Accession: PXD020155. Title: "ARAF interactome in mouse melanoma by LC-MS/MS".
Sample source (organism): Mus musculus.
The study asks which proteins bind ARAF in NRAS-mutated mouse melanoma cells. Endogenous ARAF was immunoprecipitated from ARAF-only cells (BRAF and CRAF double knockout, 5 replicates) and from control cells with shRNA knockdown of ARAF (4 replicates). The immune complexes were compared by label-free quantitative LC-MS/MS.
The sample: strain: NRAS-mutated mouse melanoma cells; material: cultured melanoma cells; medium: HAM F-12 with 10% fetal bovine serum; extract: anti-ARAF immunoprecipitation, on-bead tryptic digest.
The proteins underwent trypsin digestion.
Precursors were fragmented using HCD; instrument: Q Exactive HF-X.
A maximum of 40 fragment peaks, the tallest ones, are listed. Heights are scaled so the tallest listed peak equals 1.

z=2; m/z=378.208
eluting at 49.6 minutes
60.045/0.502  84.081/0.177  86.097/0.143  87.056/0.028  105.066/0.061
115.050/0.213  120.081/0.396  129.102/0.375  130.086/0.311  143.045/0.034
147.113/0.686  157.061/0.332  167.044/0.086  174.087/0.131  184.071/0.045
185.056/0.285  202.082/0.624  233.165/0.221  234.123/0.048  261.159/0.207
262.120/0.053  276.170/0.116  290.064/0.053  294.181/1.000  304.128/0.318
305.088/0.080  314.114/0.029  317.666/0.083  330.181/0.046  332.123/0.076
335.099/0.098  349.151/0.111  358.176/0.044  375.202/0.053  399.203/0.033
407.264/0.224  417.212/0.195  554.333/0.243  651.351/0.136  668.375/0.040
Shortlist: {"SGFGIFK": 0.75, "SGGFIFK": 0.20}
Peak identities (top candidate): 147.113: y1 | 294.181: y2 | 407.264: y3 | 668.375: y6 | 349.151: b4 | 129.102: y1-H2O | 130.086: y1-NH3 | 276.170: y2-H2O | 651.351: y6-NH3 | 60.045: a1 | 233.165: internal-IF-CO | 261.159: internal-IF | 262.120: internal-GFG | 375.202: internal-GFGI | 84.081: imm K-NH3 | 86.097: imm L/I | 120.081: imm F